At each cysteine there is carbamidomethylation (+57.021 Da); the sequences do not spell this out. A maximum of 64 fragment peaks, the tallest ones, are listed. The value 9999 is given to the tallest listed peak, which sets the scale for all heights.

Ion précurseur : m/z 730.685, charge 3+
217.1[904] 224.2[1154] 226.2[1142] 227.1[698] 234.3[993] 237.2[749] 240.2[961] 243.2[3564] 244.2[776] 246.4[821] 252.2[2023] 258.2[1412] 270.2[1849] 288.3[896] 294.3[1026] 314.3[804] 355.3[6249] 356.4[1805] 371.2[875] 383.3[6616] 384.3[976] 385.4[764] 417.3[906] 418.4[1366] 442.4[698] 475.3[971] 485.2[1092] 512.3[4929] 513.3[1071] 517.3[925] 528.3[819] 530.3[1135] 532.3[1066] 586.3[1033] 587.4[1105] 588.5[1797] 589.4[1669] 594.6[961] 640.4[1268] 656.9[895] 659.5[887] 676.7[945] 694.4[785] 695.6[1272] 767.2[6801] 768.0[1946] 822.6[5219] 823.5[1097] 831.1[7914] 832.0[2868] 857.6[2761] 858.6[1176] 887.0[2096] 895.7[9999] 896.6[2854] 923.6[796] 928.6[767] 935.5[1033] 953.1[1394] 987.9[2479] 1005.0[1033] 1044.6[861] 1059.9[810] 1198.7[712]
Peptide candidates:
* ESALEQADEDEEQKLLQSK 0.90
Modified residues: none | Theoretical neutral mass: 2189.0336 Da | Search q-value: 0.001 | Source protein: RNA-binding protein 34 (RBM34, A0A8V0Y6A1) | Protein's organism: Gallus gallus | Measured neutral mass: 2189.033 Da
Annotation:
  217.1 b2 or y2-NH3
  234.3 y2
  288.3 b3
  383.3 b4-H2O
  384.3 b4-H2O+i
  475.3 y4
  530.3 b5
  588.5 y5
  640.4 b6-H2O
  767.2 y13^2
  831.1 y14^2
  895.7 y15^2
  987.9 y17^2

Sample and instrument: The sample is from Gallus gallus. Digestion: trypsin. Spectra were acquired on LTQ Orbitrap Velos. MS2 resolution: low (0.5 m/z tolerance).